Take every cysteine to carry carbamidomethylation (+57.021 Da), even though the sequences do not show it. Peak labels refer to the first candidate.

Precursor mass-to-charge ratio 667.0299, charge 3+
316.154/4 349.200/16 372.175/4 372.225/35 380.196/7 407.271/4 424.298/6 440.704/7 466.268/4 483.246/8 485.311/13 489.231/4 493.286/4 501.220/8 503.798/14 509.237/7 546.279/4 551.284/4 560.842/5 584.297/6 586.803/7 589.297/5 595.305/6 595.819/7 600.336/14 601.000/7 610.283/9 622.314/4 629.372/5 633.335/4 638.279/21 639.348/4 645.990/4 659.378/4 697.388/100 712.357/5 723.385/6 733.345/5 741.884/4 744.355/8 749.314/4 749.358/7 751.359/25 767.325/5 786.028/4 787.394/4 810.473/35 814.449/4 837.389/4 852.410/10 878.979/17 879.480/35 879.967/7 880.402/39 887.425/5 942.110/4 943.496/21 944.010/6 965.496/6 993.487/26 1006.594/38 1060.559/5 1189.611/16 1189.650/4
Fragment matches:
y7++	349.200
b3	372.175
y4	372.225
IEH internal	380.196
b7++	440.704
y5	485.311
b4	501.220
y10++	503.798
EIEH internal	509.237
PDLPAG internal	551.284
b10++	595.305
y6	600.336
y7	697.388
y8	810.473
y15++	814.449
a7	852.410
y16++	878.979
y16++ 13C	879.480
b7	880.402
y17++	943.496
a8	965.496
b8	993.487
y10	1006.594
b10	1189.611
Top hit: LEEEIEHIPVLPDLPAGK
Confidence: 0.98
Mods: none; Explained intensity: 67%; Bond coverage: 11 of 17; Measured neutral mass: 1998.068 Da; Residues whose order the peaks leave open: I5-H7, P9-V10, P15-K18

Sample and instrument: Origin (species): Adineta vaga. Conditions of this sample: material: whole animal soluble protein extract. The peptides come from proteins digested with trypsin. Acquisition instrument: timsTOF Pro.